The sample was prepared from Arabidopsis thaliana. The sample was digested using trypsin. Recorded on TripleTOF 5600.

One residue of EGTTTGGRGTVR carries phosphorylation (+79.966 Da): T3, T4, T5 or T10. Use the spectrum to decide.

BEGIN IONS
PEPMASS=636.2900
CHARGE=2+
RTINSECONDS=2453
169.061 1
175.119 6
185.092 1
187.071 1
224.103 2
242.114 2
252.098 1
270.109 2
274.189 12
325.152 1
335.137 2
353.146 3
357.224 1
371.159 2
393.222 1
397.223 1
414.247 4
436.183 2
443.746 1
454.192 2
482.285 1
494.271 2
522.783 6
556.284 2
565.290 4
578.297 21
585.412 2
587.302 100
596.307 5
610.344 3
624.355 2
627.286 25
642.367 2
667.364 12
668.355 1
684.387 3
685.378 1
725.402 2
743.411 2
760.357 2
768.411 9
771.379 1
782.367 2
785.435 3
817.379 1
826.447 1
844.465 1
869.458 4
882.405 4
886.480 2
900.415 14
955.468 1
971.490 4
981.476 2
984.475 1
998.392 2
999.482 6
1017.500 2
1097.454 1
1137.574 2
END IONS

What is seen for b(8) at 760.357, y(7) at 782.367 and b(9) at 817.379 fits T10 and does not fit T5. The ion evidence from b(8) at 760.357, y(7) at 782.367 and b(9) at 817.379 matches a modified T10 and not a modification on T4. When tested against b(8) at 760.357, y(7) at 782.367 and b(9) at 817.379, the placement at T10 holds and the placement at T3 does not. The modified site is T10, giving EGTTTGGRGT[Phospho]VR.

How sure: 99%
Ion assignments: parent-H3PO4²⁺ (587.302) | parent-H2O²⁺ (627.286) | b(10)-H3PO4 (900.415) | y(2) (274.189) | y(1) (175.119) | b(11)-H3PO4 (999.482) | y(11)-H3PO4²⁺ (522.783) | y(4)-H3PO4 (414.247) | y(7)-H3PO4 (684.387) | y(8)-H3PO4 (785.435) | b(3)-H2O (270.109) | b(10) (998.392) | y(10)-H3PO4²⁺ (494.271) | y(7) (782.367) | y(9)-H3PO4 (886.480) | b(8) (760.357) | b(4)-H2O (371.159) | b(2)-H2O (169.061) | b(9) (817.379) | b(2) (187.071) | b(11) (1097.454) | y(9)-H3PO4²⁺ (443.746) | y(8)-H3PO4²⁺ (393.222) | y(3)-H3PO4 (357.224)